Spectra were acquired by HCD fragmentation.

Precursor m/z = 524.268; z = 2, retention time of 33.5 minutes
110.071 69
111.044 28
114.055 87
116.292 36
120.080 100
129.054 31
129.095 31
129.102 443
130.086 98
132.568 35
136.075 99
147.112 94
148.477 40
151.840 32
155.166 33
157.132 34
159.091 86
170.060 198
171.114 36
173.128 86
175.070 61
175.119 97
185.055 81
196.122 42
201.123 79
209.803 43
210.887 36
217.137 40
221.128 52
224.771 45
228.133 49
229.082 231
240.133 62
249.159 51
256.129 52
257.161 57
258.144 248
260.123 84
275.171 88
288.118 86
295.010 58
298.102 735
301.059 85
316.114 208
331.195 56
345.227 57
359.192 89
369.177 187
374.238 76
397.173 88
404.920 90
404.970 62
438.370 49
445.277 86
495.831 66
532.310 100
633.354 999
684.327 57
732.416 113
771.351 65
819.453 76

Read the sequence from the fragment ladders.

The precursor appears at m/z 524.268 with charge 2+; its neutral mass is 1046.521 Da.

y series from the C-terminal end, starting value H2O + H+ (19.018):
y1 147.112: +128.094 = K
y2 275.171: +128.059 = Q
y3 374.238: +99.067 = V
y4 445.277: +71.039 = A
y5 532.310: +87.033 = S
y6 633.354: +101.044 = T
y7 732.416: +99.062 = V
y8 819.453: +87.037 = S
Gap between the last y ion and the whole peptide (MH+): 228.08 = maybe M + P, or N + N; order not shown

b-ion series, N-terminus onward, starting at 1.007 (a proton):
b1 114.055: +113.048 = A with the terminal +42.01
b2 229.082: +115.027 = D
b3 316.114: +87.032 = S

Match: [+42.0106]-ADSVTSAVQK, calculated mass 1046.524 Da.

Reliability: high, 99%
Fragment assignments: 633.354: y6; 298.102: b3-H2O; 129.102: y1-H2O; 258.144: y2-NH3; 229.082: b2; 316.114: b3; 732.416: y7; 532.310: y5; 130.086: y1-NH3; 147.112: y1; 359.192: internal-VTSA; 397.173: b4-H2O; 275.171: y2; 114.055: b1; 445.277: y4; 173.128: internal-VT-CO; 288.118: a3; 260.123: internal-TSA; 201.123: internal-VT; 819.453: y8; 374.238: y3; 257.161: y2-H2O; 228.133: internal-VQ; 171.114: internal-AV